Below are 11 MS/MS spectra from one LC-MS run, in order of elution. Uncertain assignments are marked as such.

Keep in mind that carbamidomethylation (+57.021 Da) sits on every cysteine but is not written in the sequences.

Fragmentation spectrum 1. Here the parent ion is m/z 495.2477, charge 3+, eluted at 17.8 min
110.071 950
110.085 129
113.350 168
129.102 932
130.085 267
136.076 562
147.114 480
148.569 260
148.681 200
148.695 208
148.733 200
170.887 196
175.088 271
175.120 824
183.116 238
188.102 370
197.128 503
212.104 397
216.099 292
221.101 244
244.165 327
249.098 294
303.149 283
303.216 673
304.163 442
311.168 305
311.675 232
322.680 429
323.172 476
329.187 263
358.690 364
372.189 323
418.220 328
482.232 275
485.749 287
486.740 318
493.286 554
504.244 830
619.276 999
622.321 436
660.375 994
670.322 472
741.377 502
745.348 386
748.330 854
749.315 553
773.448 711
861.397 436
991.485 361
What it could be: {"KVQHELEDAEER with an M+1 precursor": "very strong"}
Elemental formula: C61H99N19O24 | Explained intensity: 24%
Peak assignments:
619.276: y5+
110.071: Imm-H
504.244: y4+
175.120: y1+
493.286: b4+
304.163: y2+
861.397: y7+

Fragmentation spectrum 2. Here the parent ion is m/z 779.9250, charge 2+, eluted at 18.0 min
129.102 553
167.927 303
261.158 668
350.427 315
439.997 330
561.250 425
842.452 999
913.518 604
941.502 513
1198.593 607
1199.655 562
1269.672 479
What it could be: {"RIAAGSGTQVQEVNK with an M+1 precursor": "weak"}
Peak assignments:
842.452: b9+
261.158: y2+
913.518: a10+
129.102: y1-H2O+
941.502: b10+

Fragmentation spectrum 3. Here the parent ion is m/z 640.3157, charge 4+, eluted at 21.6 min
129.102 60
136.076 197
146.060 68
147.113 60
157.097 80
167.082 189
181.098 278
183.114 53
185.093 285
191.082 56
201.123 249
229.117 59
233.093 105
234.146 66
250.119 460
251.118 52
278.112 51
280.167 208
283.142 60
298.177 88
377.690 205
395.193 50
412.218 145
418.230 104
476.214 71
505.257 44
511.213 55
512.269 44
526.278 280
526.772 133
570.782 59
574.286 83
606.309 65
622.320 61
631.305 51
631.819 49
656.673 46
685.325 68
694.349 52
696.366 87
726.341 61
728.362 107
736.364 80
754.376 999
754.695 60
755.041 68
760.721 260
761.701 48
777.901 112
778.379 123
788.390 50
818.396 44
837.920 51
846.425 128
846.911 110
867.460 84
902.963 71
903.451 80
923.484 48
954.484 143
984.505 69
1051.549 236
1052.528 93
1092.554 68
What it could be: {"NYPSQYLHYHRAGHGAVTSPSSK with an M+1 precursor": "very strong"}
Elemental formula: C113H165N35O34 | Explained intensity: 27%
Peak assignments:
250.119: a2+
760.721: y21+++
136.076: Imm-Y
846.425: y16++
777.901: y15++
728.362: y20+++
418.230: y4+
696.366: y14++
476.214: int YPSQ
902.963: y17++
984.505: y18++
234.146: y2+
606.309: y6+
147.113: y1+
129.102: y1-H2O+
837.920: y16-NH3++
278.112: b2+
656.673: y18+++
505.257: y5+

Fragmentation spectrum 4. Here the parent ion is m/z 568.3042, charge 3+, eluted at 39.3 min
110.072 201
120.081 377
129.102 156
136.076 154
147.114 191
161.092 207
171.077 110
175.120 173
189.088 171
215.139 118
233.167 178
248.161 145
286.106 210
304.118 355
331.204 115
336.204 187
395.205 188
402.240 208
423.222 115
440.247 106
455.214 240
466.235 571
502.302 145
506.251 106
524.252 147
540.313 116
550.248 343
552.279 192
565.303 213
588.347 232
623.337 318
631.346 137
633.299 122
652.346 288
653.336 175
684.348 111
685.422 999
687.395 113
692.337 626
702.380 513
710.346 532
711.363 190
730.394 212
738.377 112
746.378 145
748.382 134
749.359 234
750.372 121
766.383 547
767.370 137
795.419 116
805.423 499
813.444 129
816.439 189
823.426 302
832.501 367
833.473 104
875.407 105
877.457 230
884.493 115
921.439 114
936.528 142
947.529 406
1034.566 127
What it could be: {"VVHSEASLLNSVAM(+15.99)TK with an M+1 precursor": "very strong"}
Elemental formula: C72H124N20O25S | Explained intensity: 39%
Peak assignments:
692.337: b7-H2O+
466.235: y4+
766.383: y7+
710.346: b7+
702.380: y7-CH4SO+
805.423: b8-H2O+
823.426: b8+
652.346: y6+
749.359: y7-NH3+
565.303: y5+
402.240: y4-CH4SO+
110.072: Imm-H
552.279: b5+
147.114: y1+
336.204: b3+
129.102: y1-H2O+
248.161: y2+
936.528: b9+

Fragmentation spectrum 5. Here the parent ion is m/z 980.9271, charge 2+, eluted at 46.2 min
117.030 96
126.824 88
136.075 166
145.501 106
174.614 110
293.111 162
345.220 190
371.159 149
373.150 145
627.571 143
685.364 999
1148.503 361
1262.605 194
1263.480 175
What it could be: {"YEENYICSTDPQDVAR with an M+1 precursor": "strong"}
Elemental formula: C82H122N22O32S | Explained intensity: 61%
Peak assignments:
685.364: y6+
1148.503: y10+
345.220: y3+
136.075: Imm-Y
293.111: b2+

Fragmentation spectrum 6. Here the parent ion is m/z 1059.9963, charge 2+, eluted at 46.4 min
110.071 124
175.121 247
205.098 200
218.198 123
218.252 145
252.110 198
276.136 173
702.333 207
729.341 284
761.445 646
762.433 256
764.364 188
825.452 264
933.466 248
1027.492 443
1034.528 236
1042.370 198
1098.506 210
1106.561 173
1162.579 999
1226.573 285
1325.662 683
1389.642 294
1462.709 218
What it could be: {"GFATTNHYGATGDGLVM(+15.99)AYR with an M+1 precursor": "strong"}
Elemental formula: C92H136N26O30S | Explained intensity: 39%
Peak assignments:
1027.492: parent-CH4SO++
1389.642: y13+
1226.573: y12+
729.341: b7+
175.121: y1+
1034.528: y10-CH4SO+
1462.709: y14-CH4SO+
1098.506: y10+
205.098: b2+
276.136: b3+
110.071: Imm-H

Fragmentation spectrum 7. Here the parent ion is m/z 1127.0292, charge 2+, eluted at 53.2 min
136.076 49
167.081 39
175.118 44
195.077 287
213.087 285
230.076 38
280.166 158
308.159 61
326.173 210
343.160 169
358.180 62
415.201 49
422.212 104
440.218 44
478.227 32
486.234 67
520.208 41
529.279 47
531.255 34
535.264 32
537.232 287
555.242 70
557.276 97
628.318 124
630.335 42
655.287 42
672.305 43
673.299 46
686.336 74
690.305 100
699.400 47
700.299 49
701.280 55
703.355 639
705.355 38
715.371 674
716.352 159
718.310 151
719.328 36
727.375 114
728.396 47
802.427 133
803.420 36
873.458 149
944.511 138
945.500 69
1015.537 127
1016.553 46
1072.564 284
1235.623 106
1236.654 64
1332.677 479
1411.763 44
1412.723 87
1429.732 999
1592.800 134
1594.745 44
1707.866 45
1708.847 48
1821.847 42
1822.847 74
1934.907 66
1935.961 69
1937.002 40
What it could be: {"EMLNDYPPYGQAAVPASCLR with an M+1 precursor": "moderate", "EMLN(+0.98)DYPPYGQAAVPASCLR": "very weak"}
Peak assignments, taking the likeliest candidate:
703.355: y6+
1072.564: y10+
873.458: y8+
944.511: y9+
802.427: y7+
686.336: y6-NH3+
136.076: Imm-Y
175.118: y1+
535.264: y4+

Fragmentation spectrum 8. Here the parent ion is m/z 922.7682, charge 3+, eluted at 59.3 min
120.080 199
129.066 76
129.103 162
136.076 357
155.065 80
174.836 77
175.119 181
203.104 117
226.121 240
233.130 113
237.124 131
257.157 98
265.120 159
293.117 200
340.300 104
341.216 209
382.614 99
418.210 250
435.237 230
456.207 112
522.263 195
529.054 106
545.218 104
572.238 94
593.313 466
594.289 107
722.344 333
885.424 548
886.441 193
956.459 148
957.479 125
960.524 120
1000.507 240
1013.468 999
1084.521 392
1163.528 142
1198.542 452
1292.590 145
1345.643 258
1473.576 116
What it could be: {"TEDKPQSLTYEQFNAGAYEASPYR with an M+1 precursor": "very strong"}
Elemental formula: C122H177N31O43 | Explained intensity: 73%
Peak assignments:
1013.468: y9+
885.424: y7+
593.313: y5+
1198.542: y11+
1084.521: y10+
136.076: Imm-Y
722.344: y6+
1345.643: y12+
418.210: y3-NH3+
226.121: int PQ
1000.507: b9+
435.237: y3+
120.080: Imm-F
522.263: y4+
175.119: y1+
265.120: int TY
956.459: y8+
1292.590: b11+
237.124: int TY-CO
203.104: a2+
456.207: b4-H2O+
129.066: int AG

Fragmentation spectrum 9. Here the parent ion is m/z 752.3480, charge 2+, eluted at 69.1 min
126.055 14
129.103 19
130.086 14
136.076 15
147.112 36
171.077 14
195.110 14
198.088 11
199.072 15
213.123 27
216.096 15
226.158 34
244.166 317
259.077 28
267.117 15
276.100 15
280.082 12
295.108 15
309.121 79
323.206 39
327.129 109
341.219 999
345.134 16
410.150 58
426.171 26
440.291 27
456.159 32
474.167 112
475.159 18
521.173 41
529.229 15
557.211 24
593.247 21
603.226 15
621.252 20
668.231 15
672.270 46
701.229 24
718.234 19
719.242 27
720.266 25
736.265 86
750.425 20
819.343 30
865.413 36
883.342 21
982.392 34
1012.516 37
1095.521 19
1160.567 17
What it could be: {"QSQ(+0.98)M(+15.99)FDFYVPPK": "strong"}
Elemental formula: C70H98N14O21S | Error: +4.2 ppm | Explained intensity: 71%
Peak assignments:
341.219: y3+
244.166: y2+
474.167: b4-H2O+
327.129: b3-H2O+
736.265: b6-H2O+
323.206: y3-H2O+
1012.516: y8+
147.112: y1+
440.291: y4+
557.211: int M(+15.99)FDF
883.342: b7-H2O+
750.425: y6+
129.103: y1-H2O+
345.134: b3+
199.072: b2-NH3+
136.076: Imm-Y
216.096: b2+
130.086: y1-NH3+
198.088: b2-H2O+

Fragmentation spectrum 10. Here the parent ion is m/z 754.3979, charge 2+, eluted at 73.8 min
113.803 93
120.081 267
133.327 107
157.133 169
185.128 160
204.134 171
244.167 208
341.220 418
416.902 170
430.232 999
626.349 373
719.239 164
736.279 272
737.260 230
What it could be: {"ALFSEYGIPVPEGK with an M+1 precursor": "strong"}
Elemental formula: C71H107N15O21 | Explained intensity: 56%
Peak assignments:
430.232: y4+
626.349: y6+
120.081: Imm-F
204.134: y2+
157.133: a2+
185.128: b2+

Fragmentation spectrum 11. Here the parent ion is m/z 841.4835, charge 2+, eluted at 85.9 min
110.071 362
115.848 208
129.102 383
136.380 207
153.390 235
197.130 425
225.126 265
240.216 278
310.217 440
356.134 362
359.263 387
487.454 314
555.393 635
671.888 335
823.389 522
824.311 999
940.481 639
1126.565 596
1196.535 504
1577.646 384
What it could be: {"GELHYNLLWPVLVK with an M+1 precursor": "very weak"}
Peak assignments:
940.481: b8+
555.393: y5+
1126.565: b9+
359.263: y3+
129.102: y1-H2O+
110.071: Imm-H

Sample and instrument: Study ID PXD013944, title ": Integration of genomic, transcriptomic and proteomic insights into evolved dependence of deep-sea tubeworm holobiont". Metaproteomic profiling of the symbiont-bearing trophosome of a methane-seep tubeworm, integrated with symbiont genome and holobiont transcriptome data, to study host-symbiont interdependence. Trophosome tissue from three individuals served as replicates; there are no experimental treatment groups. Trophosome proteins extracted, separated by SDS-PAGE, in-gel trypsin digested; LC-MS/MS on LTQ Orbitrap; Mascot search against host and symbiont databases, emPAI quantitation. Recorded for this sample: organism: Paraescarpia echinospica with endosymbiont; material: trophosome; setting: deep-sea cold seep. Proteins were digested with trypsin. Instrument for these spectra: LTQ Orbitrap.